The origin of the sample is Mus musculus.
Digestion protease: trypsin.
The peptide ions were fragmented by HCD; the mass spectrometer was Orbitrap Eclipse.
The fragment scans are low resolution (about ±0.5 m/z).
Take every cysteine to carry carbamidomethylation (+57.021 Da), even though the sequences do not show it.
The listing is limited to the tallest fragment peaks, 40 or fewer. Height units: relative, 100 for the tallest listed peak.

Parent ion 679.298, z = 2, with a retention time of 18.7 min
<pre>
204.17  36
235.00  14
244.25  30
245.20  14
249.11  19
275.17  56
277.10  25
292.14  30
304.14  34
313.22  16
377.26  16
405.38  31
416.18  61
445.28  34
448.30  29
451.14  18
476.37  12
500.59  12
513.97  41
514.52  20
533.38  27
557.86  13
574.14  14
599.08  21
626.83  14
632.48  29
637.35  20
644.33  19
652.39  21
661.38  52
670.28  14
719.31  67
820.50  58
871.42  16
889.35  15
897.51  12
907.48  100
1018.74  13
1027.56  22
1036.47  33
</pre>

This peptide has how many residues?
Its length is 13 residues.

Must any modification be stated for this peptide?
No reportable modification.

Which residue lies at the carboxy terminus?
Arginine (R)

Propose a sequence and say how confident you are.
SSFESTSSEPSGR
Probability: 99%

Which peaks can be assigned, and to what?
y9	907.48
y7	719.31
y4	416.18
y8	820.50
b3-H2O	304.14
y10	1036.47
y6	632.48
b4	451.14
y9-H2O	889.35
precursor-H2O²⁺	670.28

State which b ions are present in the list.
b4.

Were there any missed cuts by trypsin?
No, none.

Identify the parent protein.
Methylated-DNA--protein-cysteine methyltransferase (Mgmt, P26187), residues 198 to 210.